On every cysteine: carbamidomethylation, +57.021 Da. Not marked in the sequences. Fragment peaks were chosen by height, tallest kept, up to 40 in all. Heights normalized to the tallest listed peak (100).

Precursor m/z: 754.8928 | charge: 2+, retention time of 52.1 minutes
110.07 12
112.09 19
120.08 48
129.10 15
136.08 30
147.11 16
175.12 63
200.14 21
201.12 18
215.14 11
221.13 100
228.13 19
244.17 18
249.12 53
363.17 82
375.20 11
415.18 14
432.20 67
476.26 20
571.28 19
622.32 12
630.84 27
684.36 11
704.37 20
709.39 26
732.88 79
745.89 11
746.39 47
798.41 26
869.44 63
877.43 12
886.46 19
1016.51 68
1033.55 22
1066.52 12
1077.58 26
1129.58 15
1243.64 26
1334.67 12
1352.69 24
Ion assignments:
175.12	y1
432.20	y3
886.46	y7
1033.55	y8
630.84	y10++
704.37	y11++
249.12	b2
363.17	b3
476.26	b4
1077.58	b9
1334.67	b11
415.18	y3-NH3
571.28	y4-NH3
684.36	y5-NH3
798.41	y6-NH3
869.44	y7-NH3
1016.51	y8-NH3
1129.58	y9-NH3
1243.64	y10-NH3
622.32	y10-NH3++
221.13	a2
745.89	parent-H2O++
746.39	parent-NH3++
200.14	int. NL-CO
228.13	int. NL
375.20	int. FNL
112.09	imm(R-NH3)
120.08	imm(F)
Likeliest peptide: TFNLFANLRPCR - firm, 99%
Elemental formula: C67H105N21O17S | Intensity explained: 78% | Bonds covered: 7 of 11 | From protein: Isocitrate dehydrogenase [NAD] subunit 2, mitochondrial (FUG_LOCUS187906, A0A2H3FRB4) | Protein positions: 135-146

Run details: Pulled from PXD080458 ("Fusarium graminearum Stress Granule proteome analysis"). In terms of species, the sample is from Fusarium graminearum. Conditions of this sample: extract: stress granule-enriched fraction. The digesting enzyme was trypsin. The instrument used was Q Exactive.